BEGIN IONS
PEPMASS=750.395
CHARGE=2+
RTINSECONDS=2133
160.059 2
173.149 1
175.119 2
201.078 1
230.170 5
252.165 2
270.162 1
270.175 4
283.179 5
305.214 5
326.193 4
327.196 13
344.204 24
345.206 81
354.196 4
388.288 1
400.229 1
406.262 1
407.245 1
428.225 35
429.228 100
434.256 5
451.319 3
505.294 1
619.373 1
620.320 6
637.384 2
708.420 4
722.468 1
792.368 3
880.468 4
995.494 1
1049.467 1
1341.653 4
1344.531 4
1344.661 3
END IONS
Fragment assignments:
y1 +K(+304.21)	451.319
y3 +GE	637.384
y4 +A	708.420
y6 +GD	880.468
y7 +N(+0.98)	995.494
b1 +(+304.21)-E	434.256
b2 +A	505.294
b3 +N(+0.98)	620.320
b5 +GD	792.368
b8 +AGE	1049.467
y3-H2O	619.373
a1	406.262
intact tag	305.214
Leading candidate: (+304.21)-EAN(+0.98)GDAGEK(+304.21)
Estimated confidence: 90%
Other possibilities: nothing close
Mods: a TMTpro tag on the N-terminus, deamidation on N3 and a TMTpro tag on K9; Calculated monoisotopic mass: 1498.7760 Da; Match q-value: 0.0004; Source protein: Nucleolar RNA helicase 2 (Ddx21, Q9JIK5); Species: Mus musculus; Observed mass: 1498.775 Da; Order taken from the database: G4-D5, G7-E8

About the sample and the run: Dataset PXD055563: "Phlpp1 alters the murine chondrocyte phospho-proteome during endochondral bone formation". The sample was prepared from Mus musculus. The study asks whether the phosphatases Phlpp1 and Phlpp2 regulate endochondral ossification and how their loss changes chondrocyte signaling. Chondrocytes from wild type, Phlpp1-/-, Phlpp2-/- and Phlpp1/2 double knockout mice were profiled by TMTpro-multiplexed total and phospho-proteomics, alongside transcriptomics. The sample: material: chondrocytes; extract: total protein (unenriched); fraction: 09. Protease used: trypsin. Mass spectrometer: Orbitrap Fusion Lumos.